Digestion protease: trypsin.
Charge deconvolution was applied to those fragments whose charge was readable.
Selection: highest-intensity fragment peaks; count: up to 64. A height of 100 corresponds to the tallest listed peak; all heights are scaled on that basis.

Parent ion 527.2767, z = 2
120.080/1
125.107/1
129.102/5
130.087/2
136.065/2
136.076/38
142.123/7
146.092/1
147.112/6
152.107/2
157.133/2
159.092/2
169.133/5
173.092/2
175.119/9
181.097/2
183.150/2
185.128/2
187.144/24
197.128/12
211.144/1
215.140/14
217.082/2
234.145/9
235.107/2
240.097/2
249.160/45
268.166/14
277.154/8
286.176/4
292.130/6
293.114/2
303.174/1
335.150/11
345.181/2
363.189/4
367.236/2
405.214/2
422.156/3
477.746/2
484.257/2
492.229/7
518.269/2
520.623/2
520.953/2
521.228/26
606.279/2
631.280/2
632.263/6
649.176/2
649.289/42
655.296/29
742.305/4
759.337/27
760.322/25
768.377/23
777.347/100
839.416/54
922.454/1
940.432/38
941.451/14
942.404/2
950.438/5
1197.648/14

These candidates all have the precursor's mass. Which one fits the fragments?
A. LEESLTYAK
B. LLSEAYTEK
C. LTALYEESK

Candidate C.

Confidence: 99%
Marked peaks: [(129.102, "y1-H2O"), (130.087, "y1-NH3"), (136.076, "imm Y"), (147.112, "y1"), (187.144, "a2"), (197.128, "b2-H2O"), (215.140, "b2"), (234.145, "y2"), (268.166, "b3-H2O"), (286.176, "b3"), (345.181, "y3-H2O"), (363.189, "y3"), (422.156, "internal YEE"), (492.229, "y4"), (518.269, "parent-H2O 2+"), (655.296, "y5"), (768.377, "y6"), (839.416, "y7"), (922.454, "y8-H2O")]